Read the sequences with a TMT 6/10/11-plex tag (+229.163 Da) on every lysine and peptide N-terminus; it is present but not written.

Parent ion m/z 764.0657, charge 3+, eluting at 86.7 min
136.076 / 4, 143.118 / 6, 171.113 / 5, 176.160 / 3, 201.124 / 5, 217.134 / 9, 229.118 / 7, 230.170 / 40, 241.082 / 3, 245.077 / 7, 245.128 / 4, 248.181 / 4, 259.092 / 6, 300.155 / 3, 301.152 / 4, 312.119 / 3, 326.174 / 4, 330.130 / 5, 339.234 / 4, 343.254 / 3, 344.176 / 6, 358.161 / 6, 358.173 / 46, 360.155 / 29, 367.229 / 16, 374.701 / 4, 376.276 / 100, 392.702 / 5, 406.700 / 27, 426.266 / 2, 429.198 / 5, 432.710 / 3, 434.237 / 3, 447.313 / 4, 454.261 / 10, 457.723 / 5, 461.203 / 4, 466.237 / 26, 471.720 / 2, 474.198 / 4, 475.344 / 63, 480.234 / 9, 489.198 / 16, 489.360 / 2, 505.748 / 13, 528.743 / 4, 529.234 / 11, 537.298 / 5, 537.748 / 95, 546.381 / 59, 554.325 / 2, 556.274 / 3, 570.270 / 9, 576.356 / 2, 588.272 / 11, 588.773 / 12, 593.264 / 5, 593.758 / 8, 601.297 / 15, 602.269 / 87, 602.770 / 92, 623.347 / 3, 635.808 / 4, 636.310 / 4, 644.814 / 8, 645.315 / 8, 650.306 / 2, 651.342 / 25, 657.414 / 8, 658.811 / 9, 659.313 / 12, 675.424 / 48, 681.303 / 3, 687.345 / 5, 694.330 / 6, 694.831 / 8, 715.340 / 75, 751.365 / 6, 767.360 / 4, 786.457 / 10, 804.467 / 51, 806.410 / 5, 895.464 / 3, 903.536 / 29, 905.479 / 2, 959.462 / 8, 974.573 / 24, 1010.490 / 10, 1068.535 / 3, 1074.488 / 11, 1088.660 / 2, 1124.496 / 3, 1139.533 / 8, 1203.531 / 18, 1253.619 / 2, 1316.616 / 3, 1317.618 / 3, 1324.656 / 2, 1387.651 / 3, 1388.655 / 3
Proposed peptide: HSM(ox)NPFDEIAVEEAVK
Conf.: 99%
PTMs: oxidation on M3; Theoretical neutral mass: 2289.1717 Da; Precursor error: +1.6 ppm; Intensity explained: 86%; Cleavages seen: 15 of 15; Protein match: Electron transfer flavoprotein subunit beta (Etfb, Q8MR58); Location: 35-50; Taxon: Drosophila melanogaster; Residues the ladder does not order: none
Identified fragments:
m/z 143.118: int AV-CO
m/z 171.113: int AV
m/z 201.124: int VE-CO
m/z 217.134: int PF-CO
m/z 229.118: int VE
m/z 230.170: intact tag
m/z 241.082: int EE-H2O
m/z 245.077: int DE
m/z 245.128: int PF
m/z 259.092: int EE
m/z 300.155: int AVE
m/z 301.152: b3 2+
m/z 312.119: int EEA-H2O
m/z 330.130: int EEA
m/z 339.234: a1
m/z 358.161: int DEI
m/z 358.173: b4 2+
m/z 360.155: int PFD
m/z 367.229: b1
m/z 376.276: y1
m/z 406.700: b5 2+
m/z 426.266: a2
m/z 429.198: int DEIA
m/z 454.261: b2
m/z 471.720: b6-NH3 2+
m/z 474.198: int NPFD
m/z 475.344: y2
m/z 480.234: b6 2+
m/z 489.198: int PFDE
m/z 528.743: b7-H2O 2+
m/z 529.234: b7-NH3 2+
m/z 537.298: b3-CH4SO
m/z 537.748: b7 2+
m/z 546.381: y3
m/z 593.264: b8-H2O 2+
m/z 593.758: b8-NH3 2+
m/z 601.297: b3
m/z 602.269: b8 2+
m/z 602.770: b8 2+ isotope
m/z 651.342: b4-CH4SO
m/z 657.414: y4-H2O
m/z 658.811: b9 2+
m/z 659.313: b9 2+ isotope
m/z 675.424: y4
m/z 687.345: a4
m/z 694.330: b10 2+
m/z 694.831: b10 2+ isotope
m/z 715.340: b4
m/z 786.457: y5-H2O
m/z 804.467: y5
m/z 895.464: b6-CH4SO
m/z 903.536: y6
m/z 959.462: b6
m/z 974.573: y7
m/z 1010.490: b7-CH4SO
m/z 1074.488: b7
m/z 1139.533: b8-CH4SO
m/z 1203.531: b8
m/z 1316.616: b9
m/z 1317.618: b9 isotope
m/z 1387.651: b10
m/z 1388.655: b10 isotope

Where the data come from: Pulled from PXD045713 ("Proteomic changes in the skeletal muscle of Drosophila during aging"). Species sampled: Drosophila melanogaster. Recorded for this sample: run type: fraction series; strain: w1118; material: thorax (skeletal muscle), male; mixed conditions: age 1 week and 8 weeks; fraction: 12. Peptides were produced with trypsin as the protease. MS instrument: Orbitrap Fusion | fragmentation: HCD.